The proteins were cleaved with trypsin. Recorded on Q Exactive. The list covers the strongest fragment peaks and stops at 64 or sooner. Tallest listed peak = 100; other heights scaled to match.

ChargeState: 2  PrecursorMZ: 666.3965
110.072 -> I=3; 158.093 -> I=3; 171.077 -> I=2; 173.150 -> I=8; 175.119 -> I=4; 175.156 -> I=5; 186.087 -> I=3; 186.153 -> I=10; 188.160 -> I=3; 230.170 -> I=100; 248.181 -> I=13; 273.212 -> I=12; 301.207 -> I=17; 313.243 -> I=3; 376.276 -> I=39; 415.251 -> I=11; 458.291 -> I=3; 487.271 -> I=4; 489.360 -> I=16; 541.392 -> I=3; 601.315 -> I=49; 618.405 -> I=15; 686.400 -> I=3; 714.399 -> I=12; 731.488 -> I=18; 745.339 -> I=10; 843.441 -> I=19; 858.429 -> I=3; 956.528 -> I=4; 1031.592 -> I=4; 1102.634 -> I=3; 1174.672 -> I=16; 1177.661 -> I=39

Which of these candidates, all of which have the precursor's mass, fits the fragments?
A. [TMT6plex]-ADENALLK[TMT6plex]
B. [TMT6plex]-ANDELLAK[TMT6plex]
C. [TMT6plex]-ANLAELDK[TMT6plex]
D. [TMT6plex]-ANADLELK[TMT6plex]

Option D. Series b and y, matched ions: 6 for A, 5 for B, 5 for C and 11 for D.

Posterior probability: 0.99
Fragment assignments:
mz,ion
230.170,intact tag
601.315,b4
376.276,y1
843.441,b6
731.488,y4
301.207,b1
489.360,y2
618.405,y3
273.212,a1
714.399,b5
415.251,b2
1031.592,y7
956.528,b7
686.400,a5
458.291,a3
186.087,internal NA
158.093,internal NA-28